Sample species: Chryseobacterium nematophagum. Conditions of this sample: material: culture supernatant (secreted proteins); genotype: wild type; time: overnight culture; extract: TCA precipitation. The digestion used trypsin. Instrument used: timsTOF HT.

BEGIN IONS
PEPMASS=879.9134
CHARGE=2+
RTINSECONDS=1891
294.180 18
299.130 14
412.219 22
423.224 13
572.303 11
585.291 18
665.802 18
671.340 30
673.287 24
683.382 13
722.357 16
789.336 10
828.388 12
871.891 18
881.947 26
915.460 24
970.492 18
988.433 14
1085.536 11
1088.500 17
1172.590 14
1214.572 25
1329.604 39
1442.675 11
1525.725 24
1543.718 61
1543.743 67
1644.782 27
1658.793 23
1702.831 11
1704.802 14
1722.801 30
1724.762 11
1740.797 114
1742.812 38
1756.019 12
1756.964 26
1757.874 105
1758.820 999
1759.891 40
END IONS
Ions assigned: y2 = 294.180; y3 = 423.224; y5 = 671.340; y8 = 970.492; y9 = 1085.536; y10 = 1214.572; y11 = 1329.604; y12 = 1442.675; y13 = 1543.718; y14 = 1644.782; b7 = 789.336; b10 = 1088.500; y13-H2O = 1525.725; b3-H2O = 299.130; b4-H2O = 412.219; p = 1758.820
Peptide call: NTTIDEDGNKTFEFK (prob. 0.99)
Theoretical neutral mass: 1757.8108 Da
Error: +0.8 ppm
From protein: RHS repeat-associated core domain-containing protein (D1632_02285, A0A3M7LGW4)
Residues: 195-209